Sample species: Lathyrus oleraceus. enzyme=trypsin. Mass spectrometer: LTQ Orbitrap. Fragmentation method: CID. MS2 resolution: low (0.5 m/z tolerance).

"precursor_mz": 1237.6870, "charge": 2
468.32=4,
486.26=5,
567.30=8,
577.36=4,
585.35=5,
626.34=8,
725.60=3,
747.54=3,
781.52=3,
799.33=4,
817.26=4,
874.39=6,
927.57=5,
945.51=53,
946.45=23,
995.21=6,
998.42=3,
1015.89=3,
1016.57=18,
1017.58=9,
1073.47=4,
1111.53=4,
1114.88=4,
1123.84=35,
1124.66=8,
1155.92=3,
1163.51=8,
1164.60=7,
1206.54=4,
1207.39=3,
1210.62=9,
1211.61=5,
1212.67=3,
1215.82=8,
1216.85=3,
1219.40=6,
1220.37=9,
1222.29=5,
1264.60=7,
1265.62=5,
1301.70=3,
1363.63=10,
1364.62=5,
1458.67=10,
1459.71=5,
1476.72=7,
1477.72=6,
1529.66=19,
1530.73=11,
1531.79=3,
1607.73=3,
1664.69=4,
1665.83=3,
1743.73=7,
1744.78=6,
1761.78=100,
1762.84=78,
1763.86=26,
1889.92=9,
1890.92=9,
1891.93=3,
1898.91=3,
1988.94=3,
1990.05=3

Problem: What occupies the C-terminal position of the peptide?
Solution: Lysine, i.e. K.

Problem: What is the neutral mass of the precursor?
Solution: The neutral mass is 2473.359 Da, from (m/z − 1.00728) × 2.

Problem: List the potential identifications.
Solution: VETGVVKPGMLVTFAPTGLTTEVK, probability 99%

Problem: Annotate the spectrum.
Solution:
486.26,b5
567.30,b6-H2O
577.36,y5
585.35,b6
945.51,y9
946.45,y9+i
1016.57,y10
1017.58,y10+i
1111.53,b11
1123.84,y22(2+)
1163.51,y11
1164.60,y11+i
1210.62,b12
1211.61,b12+i
1264.60,y12
1265.62,y12+i
1363.63,y13
1364.62,y13+i
1458.67,b14
1476.72,y14
1477.72,y14+i
1529.66,b15
1530.73,b15+i
1607.73,y15
1664.69,y16
1665.83,y16+i
1743.73,y17-H2O
1761.78,y17
1762.84,y17+i
1889.92,y18
1890.92,y18+i
1988.94,y19
1990.05,y19+i

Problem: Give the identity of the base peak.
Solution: Ion: y17. m/z: 1761.78. Corresponds to the last 17 residues (PGMLVTFAPTGLTTEVK), charge 1+.